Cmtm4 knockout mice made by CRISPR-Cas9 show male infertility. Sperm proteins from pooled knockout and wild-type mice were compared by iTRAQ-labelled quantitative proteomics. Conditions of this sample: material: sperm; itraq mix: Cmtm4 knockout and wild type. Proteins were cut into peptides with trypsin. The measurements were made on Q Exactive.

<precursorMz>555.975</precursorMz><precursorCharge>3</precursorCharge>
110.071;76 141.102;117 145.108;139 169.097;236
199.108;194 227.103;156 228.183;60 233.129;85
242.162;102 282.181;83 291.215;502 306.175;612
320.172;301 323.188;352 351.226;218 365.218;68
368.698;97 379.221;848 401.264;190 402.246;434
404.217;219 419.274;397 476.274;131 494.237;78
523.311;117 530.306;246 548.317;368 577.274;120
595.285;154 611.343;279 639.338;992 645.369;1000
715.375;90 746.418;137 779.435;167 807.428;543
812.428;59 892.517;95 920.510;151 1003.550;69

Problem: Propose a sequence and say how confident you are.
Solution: [iTRAQ4plex]-PHPYPALTPEQK[iTRAQ4plex]
Conf.: 90%

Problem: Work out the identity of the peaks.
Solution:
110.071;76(imm. H) 141.102;117(PA-CO internal) 145.108;139(cleaved tag) 169.097;236(PA internal)
199.108;194(TP internal) 227.103;156(PE internal) 228.183;60(?) 233.129;85(?)
242.162;102(b1+) 282.181;83(PAL internal) 291.215;502(y1+) 306.175;612(?)
320.172;301(b4++) 323.188;352(y4++) 351.226;218(a2+) 365.218;68(?)
368.698;97(b5++) 379.221;848(b2+) 401.264;190(y2-H2O+) 402.246;434(y2-NH3+)
404.217;219(b6++) 419.274;397(y2+) 476.274;131(b3+) 494.237;78(?)
523.311;117(?) 530.306;246(y3-H2O+) 548.317;368(y3+) 577.274;120(?)
595.285;154(?) 611.343;279(a4+) 639.338;992(b4+) 645.369;1000(y4+)
715.375;90(?) 746.418;137(y5+) 779.435;167(a6+) 807.428;543(b6+)
812.428;59(?) 892.517;95(a7+) 920.510;151(b7+) 1003.550;69(b8-H2O+)

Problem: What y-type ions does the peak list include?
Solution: y1, y2, y3, y4 and y5.